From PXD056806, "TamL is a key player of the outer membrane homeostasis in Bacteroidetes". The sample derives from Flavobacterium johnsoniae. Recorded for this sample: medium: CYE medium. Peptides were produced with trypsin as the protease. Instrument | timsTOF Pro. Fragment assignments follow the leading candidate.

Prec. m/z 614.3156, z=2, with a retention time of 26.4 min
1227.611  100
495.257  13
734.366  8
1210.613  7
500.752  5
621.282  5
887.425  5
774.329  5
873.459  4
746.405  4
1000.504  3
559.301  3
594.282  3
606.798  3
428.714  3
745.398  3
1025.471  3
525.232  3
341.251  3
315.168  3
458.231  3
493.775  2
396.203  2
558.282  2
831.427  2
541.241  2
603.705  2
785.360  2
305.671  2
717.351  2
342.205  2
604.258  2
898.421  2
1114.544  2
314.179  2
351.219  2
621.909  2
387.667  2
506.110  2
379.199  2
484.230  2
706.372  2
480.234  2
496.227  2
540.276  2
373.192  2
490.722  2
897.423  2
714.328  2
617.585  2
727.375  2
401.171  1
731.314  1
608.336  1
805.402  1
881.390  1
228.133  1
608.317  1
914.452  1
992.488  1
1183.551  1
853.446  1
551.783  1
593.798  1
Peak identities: 500.752 y8(2+); 887.425 y7; 774.329 y6; 1000.504 y8; 1114.544 y9; 387.667 y6(2+); 496.227 y4-17; 228.133 b2
Peptide: LNLIC[Carbamidomethyl]THNSR (90%)
Modified residues: carbamidomethylation on C5 | Molecular formula: C50H86N18O16S | Monoisotopic mass: 1226.6190 Da | Bond coverage: 4 of 9 | Organism: Flavobacterium johnsoniae | Measured neutral mass: 1226.617 Da | Order not fixed by the main ion series: C5-R10